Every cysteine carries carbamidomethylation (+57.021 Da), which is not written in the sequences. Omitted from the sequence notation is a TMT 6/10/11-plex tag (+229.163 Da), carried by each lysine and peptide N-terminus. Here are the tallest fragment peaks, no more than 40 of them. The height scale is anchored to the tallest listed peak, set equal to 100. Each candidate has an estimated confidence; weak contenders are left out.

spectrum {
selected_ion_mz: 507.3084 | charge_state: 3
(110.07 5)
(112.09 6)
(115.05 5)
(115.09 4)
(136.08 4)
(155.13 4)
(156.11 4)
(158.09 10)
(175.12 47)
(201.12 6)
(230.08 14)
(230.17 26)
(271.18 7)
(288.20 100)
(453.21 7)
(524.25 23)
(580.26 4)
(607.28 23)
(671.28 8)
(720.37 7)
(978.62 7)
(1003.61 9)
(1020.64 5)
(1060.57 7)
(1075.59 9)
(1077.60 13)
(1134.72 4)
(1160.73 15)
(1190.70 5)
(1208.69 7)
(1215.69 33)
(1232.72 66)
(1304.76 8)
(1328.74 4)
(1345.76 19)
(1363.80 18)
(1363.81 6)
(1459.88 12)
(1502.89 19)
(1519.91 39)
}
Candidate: NKYRPDLR
Confidence: fairly high
PTMs: only the fixed ones; Precursor mass error: -0.2 ppm; Bonds covered: 3 of 7; Observed mass: 1518.903 Da; Order not fixed by the main ion series: N1-R4, P5-D6
Annotation:
288.20: y2
1232.72: b6
175.12: y1
1519.91: parent
1215.69: b6-17
230.17: cleaved tag
158.09: y1-17
1003.61: b4-17
271.18: y2-17
112.09: imm(R-17)
1020.64: b4
136.08: imm(Y)

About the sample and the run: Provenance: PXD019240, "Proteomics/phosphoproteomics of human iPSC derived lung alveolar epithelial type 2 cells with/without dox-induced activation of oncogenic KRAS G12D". The origin of the sample is Homo sapiens. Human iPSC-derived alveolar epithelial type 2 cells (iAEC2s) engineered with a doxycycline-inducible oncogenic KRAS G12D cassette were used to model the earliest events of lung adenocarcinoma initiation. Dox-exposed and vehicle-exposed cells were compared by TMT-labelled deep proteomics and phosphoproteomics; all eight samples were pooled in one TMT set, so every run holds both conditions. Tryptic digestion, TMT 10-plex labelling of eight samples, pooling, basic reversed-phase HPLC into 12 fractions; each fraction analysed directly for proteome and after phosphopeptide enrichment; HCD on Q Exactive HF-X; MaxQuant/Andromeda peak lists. The sample: strain: iPSC line with NKX2-1 GFP and SFTPC tdTomato reporters; material: iPSC-derived alveolar epithelial type 2 cells; genotype: doxycycline-inducible KRAS G12D in AAVS1; extract: whole proteome; tmt mix: doxycycline vs vehicle. The peptides come from proteins digested with trypsin. Instrument used: Q Exactive HF-X. Note that fragments of known charge are reported as if singly charged.